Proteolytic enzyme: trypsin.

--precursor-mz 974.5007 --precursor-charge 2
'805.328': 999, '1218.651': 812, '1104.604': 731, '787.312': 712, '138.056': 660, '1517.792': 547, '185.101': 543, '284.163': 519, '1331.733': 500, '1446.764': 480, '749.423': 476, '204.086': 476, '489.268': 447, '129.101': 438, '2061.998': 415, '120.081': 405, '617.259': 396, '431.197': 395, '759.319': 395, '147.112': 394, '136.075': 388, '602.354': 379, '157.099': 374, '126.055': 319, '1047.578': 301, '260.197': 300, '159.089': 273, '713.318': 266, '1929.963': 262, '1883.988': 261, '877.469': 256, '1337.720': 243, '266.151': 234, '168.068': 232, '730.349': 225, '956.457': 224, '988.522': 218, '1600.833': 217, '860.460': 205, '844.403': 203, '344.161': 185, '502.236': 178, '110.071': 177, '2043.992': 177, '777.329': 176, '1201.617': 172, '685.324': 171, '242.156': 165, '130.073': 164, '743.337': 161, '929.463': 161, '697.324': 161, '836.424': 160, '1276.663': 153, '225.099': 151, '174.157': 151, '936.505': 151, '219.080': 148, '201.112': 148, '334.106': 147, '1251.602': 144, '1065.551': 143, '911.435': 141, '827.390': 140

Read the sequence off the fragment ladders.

The precursor has m/z 974.5007 and charge 2+, which gives a neutral mass of 1946.987 Da.

Take water plus a proton (19.018) as the start and read the y series from the C-terminus:
y1 147.112: +128.094 = K
y2 260.197: +113.085 = L/I
y4 489.268: +229.071 = a gap that may be D + N (this step gives no order)
y5 602.354: +113.086 = L/I
y6 749.423: +147.069 = F
y7 877.469: +128.046 = Q
y9 1047.578: +170.109 = a gap that may be A + V, or G + L/I (this step gives no order)
y10 1104.604: +57.026 = G
y11 1218.651: +114.047 = N
y12 1331.733: +113.082 = L/I
y13 1446.764: +115.031 = D
y14 1517.792: +71.028 = A
Remainder from the last y ion to MH+: 430.20 = residues left unassigned

From the N-terminus, the b series, with one proton (1.007) as its origin:
b? 284.163: +283.156 = residues left unassigned
b? 431.197: +147.034 = M(+15.99)
b? 502.236: +71.039 = A
b? 617.259: +115.023 = D
b? 730.349: +113.090 = L/I
b? 844.403: +114.054 = N

Sequence with mass gaps: <gap 283.156>M(+15.99)ADLNG<gap 170.109>QFL<gap 229.071>LK. L stands for leucine or isoleucine, which have the same mass.

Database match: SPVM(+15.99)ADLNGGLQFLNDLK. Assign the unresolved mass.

- SPV: calculated 283.153, observed 283.156
- GL: calculated 170.106, observed 170.109
- ND: calculated 229.070, observed 229.071
Calculated mass 1946.977 Da; observed 1946.987 Da.

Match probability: 99%
Peaks accounted for:
120.081  F immonium
129.101  y1-H2O+
147.112  y1+
157.099  a2+
219.080  int M(+15.99)A
260.197  y2+
266.151  b3-H2O+
284.163  b3+
334.106  int M(+15.99)AD
431.197  b4+
489.268  y4+
502.236  b5+
602.354  y5+
617.259  b6+
730.349  b7+
749.423  y6+
844.403  b8+
860.460  y7-NH3+
877.469  y7+
1047.578  y9+
1104.604  y10+
1201.617  y11-NH3+
1218.651  y11+
1331.733  y12+
1446.764  y13+
1517.792  y14+
1600.833  y15-CH4SO+